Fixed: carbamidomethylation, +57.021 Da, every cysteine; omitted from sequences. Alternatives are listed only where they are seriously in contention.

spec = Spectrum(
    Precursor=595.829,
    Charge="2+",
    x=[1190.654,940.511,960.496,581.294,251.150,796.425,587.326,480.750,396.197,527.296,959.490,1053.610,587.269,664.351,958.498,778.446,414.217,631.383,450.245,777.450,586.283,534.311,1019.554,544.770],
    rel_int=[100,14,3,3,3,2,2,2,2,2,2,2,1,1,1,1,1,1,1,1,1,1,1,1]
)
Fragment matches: y5 664.351, y6 +I 777.450, y7 +Y 940.511, y8 +L 1053.610, b2 +HL 251.150, b3 +Y 414.217, b4 +I 527.296, b3-H2O 396.197, prec-NH3++ 587.326, prec 1190.654
Best match: HLYIK(+86.04)STSR [0.85] / another sequence or form [0.15]
Modified residues: hydroxyisobutyrylation on K5
Calculated monoisotopic mass: 1189.6455 Da
Backbone bonds with an ion: 4 of 8
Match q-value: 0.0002
From protein: Exocyst complex component 4 (Exoc4, O35382)
Order taken from the database: K5-R9

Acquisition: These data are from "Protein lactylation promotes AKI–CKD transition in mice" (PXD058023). Organism of origin: Mus musculus. Recorded for this sample: material: kidney. Enzyme used for proteolysis: trypsin. What were the spectra measured on? timsTOF Pro. Where isotope peaks gave a fragment's charge, it was converted to its singly charged m/z.